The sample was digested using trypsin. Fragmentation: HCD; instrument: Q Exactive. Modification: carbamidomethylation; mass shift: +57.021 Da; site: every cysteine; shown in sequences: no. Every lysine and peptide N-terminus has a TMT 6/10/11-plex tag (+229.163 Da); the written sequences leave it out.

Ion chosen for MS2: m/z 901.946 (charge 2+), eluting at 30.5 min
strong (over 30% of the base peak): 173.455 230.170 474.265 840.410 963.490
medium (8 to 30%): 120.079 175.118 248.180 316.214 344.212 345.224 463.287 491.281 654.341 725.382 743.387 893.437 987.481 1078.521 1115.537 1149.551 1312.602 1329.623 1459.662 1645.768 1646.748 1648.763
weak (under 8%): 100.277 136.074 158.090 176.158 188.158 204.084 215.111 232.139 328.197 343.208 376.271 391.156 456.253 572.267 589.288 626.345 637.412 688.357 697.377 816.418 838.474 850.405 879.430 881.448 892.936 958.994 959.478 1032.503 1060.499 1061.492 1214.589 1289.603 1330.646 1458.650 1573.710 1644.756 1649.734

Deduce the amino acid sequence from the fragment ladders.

From precursor m/z 901.946 and charge 2+, the neutral mass comes to 1801.877 Da.

Here is the y series, read from the C-terminus and starting from water plus a proton (19.018):
y1 175.118: +156.100 = R
y2 232.139: +57.021 = G
y3 345.224: +113.085 = L/I
y4 474.265: +129.041 = E
y5 589.288: +115.023 = D
y6 688.357: +99.069 = V
y7 816.418: +128.061 = Q
y8 963.490: +147.072 = F
y9 1078.521: +115.031 = maybe D
y10 1149.551: +71.030 = A
y11 1312.602: +163.051 = Y
y12 1459.662: +147.060 = F
Intact peptide (MH+) less the final y ion: 343.22 = N with the terminal +229.16

For the b series, read from the N-terminus and start from a proton (1.007):
b1 344.212: +343.205 = N with the terminal +229.16
b2 491.281: +147.069 = F
b3 654.341: +163.060 = Y
b4 725.382: +71.041 = A
b5 840.410: +115.028 = maybe D
b6 987.481: +147.071 = F
b7 1115.537: +128.056 = Q
b8 1214.589: +99.052 = V
b9 1329.623: +115.034 = D
b10 1458.650: +129.027 = E
Last b ion to whole peptide (MH+, less water): 326.22 = an unassigned stretch

These singly charged ions give only part of the sequence: NFYA{115.028}FQVDELGR. Mass does not tell L from I, so L stands for either.

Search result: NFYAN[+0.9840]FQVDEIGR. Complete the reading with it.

115.028: N[+0.9840], 115.027 by calculation
The whole peptide comes to 1801.884 Da, against 1801.877 measured.

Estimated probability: 99%
Peak labels:
120.079: immonium F
136.074: immonium Y
158.090: y1-NH3
175.118: y1
215.111: y2-NH3
230.170: whole tag
232.139: y2
316.214: a1
328.197: y3-NH3
344.212: b1
345.224: y3
456.253: y4-H2O
463.287: a2
474.265: y4
491.281: b2
572.267: y5-NH3
589.288: y5
626.345: a3
654.341: b3
688.357: y6
725.382: b4
816.418: y7
840.410: b5
892.936: p-H2O 2+
893.437: p-NH3 2+
959.478: a6
963.490: y8
987.481: b6
1060.499: y9-H2O
1061.492: y9-NH3
1078.521: y9
1115.537: b7
1149.551: y10
1214.589: b8
1312.602: y11
1329.623: b9
1458.650: b10
1459.662: y12